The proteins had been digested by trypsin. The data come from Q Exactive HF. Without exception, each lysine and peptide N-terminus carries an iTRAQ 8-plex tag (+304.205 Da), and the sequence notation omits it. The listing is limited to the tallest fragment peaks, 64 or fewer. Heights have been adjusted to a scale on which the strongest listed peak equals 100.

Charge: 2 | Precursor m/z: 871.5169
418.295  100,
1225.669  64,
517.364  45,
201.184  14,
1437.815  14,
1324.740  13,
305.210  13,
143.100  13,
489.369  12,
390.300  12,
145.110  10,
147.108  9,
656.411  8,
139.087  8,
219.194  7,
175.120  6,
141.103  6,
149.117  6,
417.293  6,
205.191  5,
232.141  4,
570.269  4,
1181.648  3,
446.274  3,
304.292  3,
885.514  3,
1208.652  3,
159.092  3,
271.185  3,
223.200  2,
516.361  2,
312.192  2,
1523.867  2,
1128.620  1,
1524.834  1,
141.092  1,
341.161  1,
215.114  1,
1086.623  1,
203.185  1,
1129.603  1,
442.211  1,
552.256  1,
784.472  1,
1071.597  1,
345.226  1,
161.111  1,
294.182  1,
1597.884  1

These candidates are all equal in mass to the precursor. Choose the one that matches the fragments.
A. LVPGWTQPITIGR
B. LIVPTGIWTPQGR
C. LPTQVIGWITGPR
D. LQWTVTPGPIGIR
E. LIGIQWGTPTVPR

Answer: A, LVPGWTQPITIGR.

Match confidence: 99%
Fragment annotation: imm(W) 159.09 | y1 175.12 | y2-17 215.11 | y2 232.14 | int. PIT-18 294.18 | int. PIT 312.19 | int. PGW 341.16 | y3 345.23 | a1 390.30 | b1 418.30 | int. PGWT 442.21 | y4 446.27 | a2 489.37 | b2 517.36 | int. PGWTQ 570.27 | y6 656.41 | y7 784.47 | y8 885.51 | y9 1071.60 | b7 1086.62 | y10 1128.62 | y11-17 1208.65 | y11 1225.67 | y12 1324.74